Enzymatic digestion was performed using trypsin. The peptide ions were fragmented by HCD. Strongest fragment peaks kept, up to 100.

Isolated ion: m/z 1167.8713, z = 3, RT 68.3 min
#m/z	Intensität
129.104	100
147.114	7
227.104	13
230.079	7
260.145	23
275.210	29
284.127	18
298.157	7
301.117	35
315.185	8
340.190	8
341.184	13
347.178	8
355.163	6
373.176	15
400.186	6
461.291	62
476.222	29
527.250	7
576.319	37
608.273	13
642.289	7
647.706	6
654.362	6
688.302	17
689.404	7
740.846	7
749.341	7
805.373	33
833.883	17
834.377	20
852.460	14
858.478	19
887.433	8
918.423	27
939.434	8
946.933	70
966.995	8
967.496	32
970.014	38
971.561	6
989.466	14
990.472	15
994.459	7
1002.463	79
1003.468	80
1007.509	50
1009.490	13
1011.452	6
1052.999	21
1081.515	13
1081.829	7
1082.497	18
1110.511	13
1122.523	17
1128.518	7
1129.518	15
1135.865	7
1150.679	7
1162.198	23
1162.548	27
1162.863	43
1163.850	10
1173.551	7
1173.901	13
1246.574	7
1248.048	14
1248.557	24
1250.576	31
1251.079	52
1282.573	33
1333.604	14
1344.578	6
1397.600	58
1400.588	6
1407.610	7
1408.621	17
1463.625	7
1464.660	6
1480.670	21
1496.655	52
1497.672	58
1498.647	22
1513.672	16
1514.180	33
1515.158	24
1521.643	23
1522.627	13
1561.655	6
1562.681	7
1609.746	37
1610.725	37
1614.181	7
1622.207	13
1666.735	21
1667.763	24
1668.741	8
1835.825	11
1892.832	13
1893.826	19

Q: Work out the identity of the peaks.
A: 147.114 [y1], 275.210 [y2], 461.291 [y3], 576.319 [y4], 689.404 [y5], 1007.509 [y8], 1122.523 [y9], 1282.573 [y10], 1397.600 [y11], 1496.655 [y12], 1835.825 [y15], 918.423 [y15++], 1011.452 [y17++], 1128.518 [y19++], 1250.576 [y21++], 1513.672 [y26++], 260.145 [b2], 347.178 [b3], 476.222 [b4], 688.302 [b6], 887.433 [b8], 1002.463 [b9], 1246.574 [b11], 1333.604 [b12], 1480.670 [b13], 740.846 [b13++], 1609.746 [b14], 805.373 [b14++], 1666.735 [b15], 833.883 [b15++], 1892.832 [b17], 946.933 [b17++], 1003.468 [b18++], 1052.999 [b19++], 1110.511 [b20++], 1248.048 [b22++], 1463.625 [b26++], 1614.181 [b28++], 129.104 [y1-H2O], 990.472 [y8-NH3], 400.186 [b7-NH3++], 1081.515 [b10-H2O], 1082.497 [b10-NH3], 994.459 [b18-H2O++], 1162.198 [precursor-NH3+++], 227.104 [EP internal], 284.127 [ADP internal], 315.185 [WK internal], 340.190 [PEI internal], 341.184 [PDK internal], 527.250 [PDKAD internal], 608.273 [PFSFE internal], 1248.557 [b22++ iso1], 1251.079 [y21++ iso1], 1514.180 [y26++ iso1], 1893.826 [b17 iso1]

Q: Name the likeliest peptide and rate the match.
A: MKSEPDKADPFSFEGPEIVDC[Carbamidomethyl]DGC[Carbamidomethyl]TIDWKK
How sure: 0.99

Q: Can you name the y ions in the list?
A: y1, y2, y3, y4, y5, y8, y9, y10, y11, y12, y15, y17, y19, y21 and y26.